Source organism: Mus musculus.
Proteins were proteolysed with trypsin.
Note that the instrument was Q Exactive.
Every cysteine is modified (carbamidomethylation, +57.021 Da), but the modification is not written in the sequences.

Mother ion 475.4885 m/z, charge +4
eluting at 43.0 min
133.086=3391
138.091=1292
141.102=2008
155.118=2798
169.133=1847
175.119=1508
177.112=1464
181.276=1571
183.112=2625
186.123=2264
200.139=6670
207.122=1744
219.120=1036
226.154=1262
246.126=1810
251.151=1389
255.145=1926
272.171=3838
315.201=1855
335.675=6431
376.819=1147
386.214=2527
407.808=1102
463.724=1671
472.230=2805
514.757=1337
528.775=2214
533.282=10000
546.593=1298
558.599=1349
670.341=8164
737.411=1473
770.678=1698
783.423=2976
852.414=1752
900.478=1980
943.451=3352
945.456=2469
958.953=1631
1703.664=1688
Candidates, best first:
  NLGKDSNNLCLHFNPR (0.99)
Modified residues: only the fixed ones | Monoisotopic mass: 1897.9217 Da | Mass error: +1.7 ppm | Bonds covered: 8 of 15 | Protein match: Galectin-1 (Lgals1, P16045) | Location: 34-49 | Measured neutral mass: 1897.925 Da | Cleavage: one end was not made by the enzyme
Matched peaks: y1 (175.119) | internal GK (186.123) | a2 (200.139) | internal LH (251.151) | y2-NH3 (255.145) | y2 (272.171) | y5 2+ (335.675) | y3 (386.214) | y7-NH3 2+ (463.724) | y7 2+ (472.230) | y8 2+ (528.775) | y4 (533.282) | y5 (670.341) | y6 (783.423) | y7 (943.451)